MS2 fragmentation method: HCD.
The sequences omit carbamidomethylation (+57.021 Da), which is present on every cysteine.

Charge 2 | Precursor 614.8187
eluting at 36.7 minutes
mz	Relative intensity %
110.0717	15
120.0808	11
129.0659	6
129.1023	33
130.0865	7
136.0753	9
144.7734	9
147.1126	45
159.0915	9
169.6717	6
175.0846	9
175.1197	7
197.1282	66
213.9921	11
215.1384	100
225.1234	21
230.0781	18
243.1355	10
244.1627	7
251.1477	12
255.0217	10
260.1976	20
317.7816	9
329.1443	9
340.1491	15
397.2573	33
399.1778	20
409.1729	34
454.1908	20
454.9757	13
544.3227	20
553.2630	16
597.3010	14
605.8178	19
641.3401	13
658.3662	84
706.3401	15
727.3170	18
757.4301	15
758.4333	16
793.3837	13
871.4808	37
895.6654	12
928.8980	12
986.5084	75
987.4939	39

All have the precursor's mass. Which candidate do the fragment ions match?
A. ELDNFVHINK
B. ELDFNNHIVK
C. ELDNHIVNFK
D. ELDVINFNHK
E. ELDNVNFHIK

ELDNVNFHIK, option E. Tally of matched b and y ions: 5 for A, 4 for B, 5 for C, 4 for D and 9 for E.

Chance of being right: 0.99
Interpreted peaks: a2 215.1384 | y5 658.3662 | y8 986.5084 | y1 147.1126 | y7 871.4808 | y3 397.2573 | y1-H2O 129.1023 | b2-H2O 225.1234 | y4 544.3227 | b4-H2O 454.1908 | internal NFH 399.1778 | y2 260.1976 | precursor-H2O^2+ 605.8178 | internal DN 230.0781 | b5-H2O 553.2630 | b3-H2O 340.1491 | imm. H 110.0717 | y6 757.4301 | y5-NH3 641.3401 | imm. F 120.0808 | b2 243.1355 | internal DNV 329.1443 | y1-NH3 130.0865